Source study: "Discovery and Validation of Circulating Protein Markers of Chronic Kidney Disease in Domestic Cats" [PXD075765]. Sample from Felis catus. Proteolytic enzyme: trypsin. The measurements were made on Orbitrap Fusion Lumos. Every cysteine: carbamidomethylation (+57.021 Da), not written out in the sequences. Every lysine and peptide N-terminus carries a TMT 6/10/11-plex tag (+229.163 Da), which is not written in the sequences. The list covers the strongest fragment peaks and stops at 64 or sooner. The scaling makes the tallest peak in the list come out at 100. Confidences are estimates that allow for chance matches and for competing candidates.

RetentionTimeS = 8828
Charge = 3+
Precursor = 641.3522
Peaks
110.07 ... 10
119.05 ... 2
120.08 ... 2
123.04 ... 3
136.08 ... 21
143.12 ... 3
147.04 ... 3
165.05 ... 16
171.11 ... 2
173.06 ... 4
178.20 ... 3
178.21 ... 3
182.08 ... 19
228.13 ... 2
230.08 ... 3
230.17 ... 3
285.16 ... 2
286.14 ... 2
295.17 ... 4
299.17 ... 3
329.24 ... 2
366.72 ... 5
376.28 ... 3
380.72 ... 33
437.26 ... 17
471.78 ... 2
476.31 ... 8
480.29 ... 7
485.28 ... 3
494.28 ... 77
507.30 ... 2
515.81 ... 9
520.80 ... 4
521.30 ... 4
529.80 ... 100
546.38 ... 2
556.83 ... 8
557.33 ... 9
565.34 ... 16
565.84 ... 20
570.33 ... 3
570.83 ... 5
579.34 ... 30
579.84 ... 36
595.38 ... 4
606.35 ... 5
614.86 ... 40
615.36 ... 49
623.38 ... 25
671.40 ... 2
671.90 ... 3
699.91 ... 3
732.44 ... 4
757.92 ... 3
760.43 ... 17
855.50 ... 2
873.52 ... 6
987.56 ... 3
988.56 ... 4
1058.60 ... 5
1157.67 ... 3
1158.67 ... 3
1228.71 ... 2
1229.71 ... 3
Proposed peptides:
* VFFHLNAVALGDGGLY (prob. 99%)
Elemental formula: C89[13C]4H137N20[15N]O23; Theoretical neutral mass: 1921.0301 Da; Explained intensity: 83%; Bond coverage: 13 of 15; Source protein: Ig-like domain-containing protein (A1BG, A0ABI8APP3); Residues whose order the peaks leave open: D12-G14
Ions assigned: b7++ (529.80); b6++ (494.28); b9++ isotope (615.36); b9++ (614.86); b8++ isotope (579.84); b4++ (380.72); b8++ (579.34); b3+ (623.38); imm(Y) (136.08); y1+ (182.08); b4+ (760.43); b5++ (437.26); imm(H) (110.07); b2+ (476.31); b5+ (873.52); b9-NH3++ (606.35); b7+ (1058.60); b8-NH3++ (570.83); a4+ (732.44); b7-H2O++ isotope (521.30); a3+ (595.38); GD internal (173.06); y2+ (295.17); b6+ isotope (988.56); b7-H2O++ (520.80); b8+ isotope (1158.67); b6+ (987.56); GDG internal (230.08); tag ion (230.17); LNA internal (299.17); b6-H2O++ (485.28); b11++ (699.91); AV-CO internal (143.12); b10++ isotope (671.90); b8+ (1157.67); b8-H2O++ (570.33); b9+ isotope (1229.71); NAV internal (285.16); b1+ (329.24); LN internal (228.13); b10++ (671.40); AV internal (171.11); LGD internal (286.14); imm(F) (120.08); b9+ (1228.71)